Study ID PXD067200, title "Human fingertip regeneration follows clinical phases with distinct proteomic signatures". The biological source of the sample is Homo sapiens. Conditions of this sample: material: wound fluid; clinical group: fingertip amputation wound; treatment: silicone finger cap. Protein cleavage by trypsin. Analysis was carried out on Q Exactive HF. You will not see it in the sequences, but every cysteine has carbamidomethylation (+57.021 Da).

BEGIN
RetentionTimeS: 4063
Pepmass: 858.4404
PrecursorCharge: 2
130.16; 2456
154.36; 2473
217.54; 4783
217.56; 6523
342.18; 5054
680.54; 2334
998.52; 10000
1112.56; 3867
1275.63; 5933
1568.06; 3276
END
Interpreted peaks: 998.52 [y9]; 1275.63 [y11]; 342.18 [b3]; 1112.56 [y10]
Rank 1: NVQVYNPTPNSLDVR
Assignment confidence: fairly high
Modified residues: none; Backbone bonds with an ion: 4 of 14; Organism: Homo sapiens; Order taken from the database: N1-Q3, P7-R15